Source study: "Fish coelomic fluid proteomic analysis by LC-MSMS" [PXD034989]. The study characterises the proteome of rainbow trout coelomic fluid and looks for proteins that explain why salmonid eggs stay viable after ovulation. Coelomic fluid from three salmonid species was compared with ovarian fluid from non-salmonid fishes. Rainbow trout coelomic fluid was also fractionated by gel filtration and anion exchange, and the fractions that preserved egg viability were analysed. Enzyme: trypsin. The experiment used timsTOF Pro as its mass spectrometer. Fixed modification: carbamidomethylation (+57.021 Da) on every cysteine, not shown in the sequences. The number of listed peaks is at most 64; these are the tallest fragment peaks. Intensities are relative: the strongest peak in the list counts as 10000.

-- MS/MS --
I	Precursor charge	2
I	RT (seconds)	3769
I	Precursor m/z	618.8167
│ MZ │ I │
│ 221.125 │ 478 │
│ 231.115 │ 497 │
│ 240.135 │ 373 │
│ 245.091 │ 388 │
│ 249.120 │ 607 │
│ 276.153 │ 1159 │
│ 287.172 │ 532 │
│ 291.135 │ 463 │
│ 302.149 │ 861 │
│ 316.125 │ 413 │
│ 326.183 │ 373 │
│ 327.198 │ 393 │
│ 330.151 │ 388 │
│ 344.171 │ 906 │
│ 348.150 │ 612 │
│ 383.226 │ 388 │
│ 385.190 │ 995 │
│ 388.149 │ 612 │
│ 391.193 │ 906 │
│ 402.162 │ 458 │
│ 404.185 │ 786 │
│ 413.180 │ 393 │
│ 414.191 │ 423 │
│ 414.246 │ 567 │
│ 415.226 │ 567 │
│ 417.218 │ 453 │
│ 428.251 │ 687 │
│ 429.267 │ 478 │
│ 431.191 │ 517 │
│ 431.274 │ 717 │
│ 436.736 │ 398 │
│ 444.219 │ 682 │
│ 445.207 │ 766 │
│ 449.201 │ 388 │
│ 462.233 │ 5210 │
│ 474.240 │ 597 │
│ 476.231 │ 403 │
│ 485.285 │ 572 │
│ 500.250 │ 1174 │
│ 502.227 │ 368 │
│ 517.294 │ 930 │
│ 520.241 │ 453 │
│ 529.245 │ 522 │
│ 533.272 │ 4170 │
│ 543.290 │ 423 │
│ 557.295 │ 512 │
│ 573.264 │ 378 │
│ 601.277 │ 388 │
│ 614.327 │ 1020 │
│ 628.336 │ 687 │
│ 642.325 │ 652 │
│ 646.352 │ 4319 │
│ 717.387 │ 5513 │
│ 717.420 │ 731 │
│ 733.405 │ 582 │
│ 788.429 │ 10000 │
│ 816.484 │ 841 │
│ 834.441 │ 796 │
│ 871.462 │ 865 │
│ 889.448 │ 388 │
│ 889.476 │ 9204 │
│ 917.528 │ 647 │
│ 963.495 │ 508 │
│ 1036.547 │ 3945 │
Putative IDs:
* AEFTAALAWEK: secure
Elemental formula: C58H85N13O17 | Monoisotopic mass: 1235.6186 Da | Precursor error: +0.2 ppm | Bond coverage: 8 of 10 | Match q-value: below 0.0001 | Observed mass: 1235.619 Da
Assigned peaks: 276.153 -> y2+ | 330.151 -> b3-H2O+ | 348.150 -> b3+ | 391.193 -> int(FTAA) | 431.191 -> b4-H2O+ | 436.736 -> y8-NH3++ | 444.219 -> y3-H2O+ | 445.207 -> y3-NH3+ | 449.201 -> b4+ | 462.233 -> y3+ | 500.250 -> int(LAWE) | 502.227 -> b5-H2O+ | 520.241 -> b5+ | 533.272 -> y4+ | 573.264 -> b6-H2O+ | 628.336 -> y5-H2O+ | 646.352 -> y5+ | 717.387 -> y6+ | 788.429 -> y7+ | 871.462 -> y8-H2O+ | 889.476 -> y8+ | 1036.547 -> y9+